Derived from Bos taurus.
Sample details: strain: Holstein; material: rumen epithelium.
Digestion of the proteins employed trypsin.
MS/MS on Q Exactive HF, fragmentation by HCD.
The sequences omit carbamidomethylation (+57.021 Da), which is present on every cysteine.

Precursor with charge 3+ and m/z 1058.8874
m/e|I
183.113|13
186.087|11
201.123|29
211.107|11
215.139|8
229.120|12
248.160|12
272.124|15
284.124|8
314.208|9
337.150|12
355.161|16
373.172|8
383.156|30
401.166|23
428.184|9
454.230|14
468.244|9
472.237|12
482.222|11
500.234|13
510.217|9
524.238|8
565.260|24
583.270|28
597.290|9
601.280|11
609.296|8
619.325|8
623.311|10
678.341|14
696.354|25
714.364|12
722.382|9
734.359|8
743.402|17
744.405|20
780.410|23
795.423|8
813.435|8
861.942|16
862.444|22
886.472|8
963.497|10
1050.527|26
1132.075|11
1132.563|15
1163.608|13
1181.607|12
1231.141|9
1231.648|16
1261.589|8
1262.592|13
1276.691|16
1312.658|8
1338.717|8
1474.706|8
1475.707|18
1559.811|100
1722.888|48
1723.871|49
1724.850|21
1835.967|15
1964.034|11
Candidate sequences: {"EVGDVTIVVNNAGAIYPADLLSTKDEEITK": "98%"}
Modified residues: none
Molecular formula: C139H228N34O50
Explained intensity: 63%
Backbone bonds with an ion: 19 of 29
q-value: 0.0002
Observed mass: 3173.640 Da
Ion assignments:
186.087 → internal-NA
201.123 → a2
211.107 → b2-18
215.139 → internal-TI
229.120 → b2
248.160 → y2
272.124 → internal-VGD
284.124 → internal-PAD
314.208 → internal-VTI
373.172 → a4
383.156 → b4-18
401.166 → b4
472.237 → a5
482.222 → b5-18
500.234 → b5
583.270 → b6-18
601.280 → b6
619.325 → y5
714.364 → b7
734.359 → y6
780.410 → y14^2
795.423 → b8-18
813.435 → b8
861.942 → y15^2
862.444 → y7
963.497 → y8
1050.527 → y9
1132.075 → y21^2
1163.608 → y10
1181.607 → y22^2
1231.141 → y23^2
1231.648 → y23^2 13C
1276.691 → y11
1559.811 → y14
1722.888 → y15
1835.967 → y16
1964.034 → y18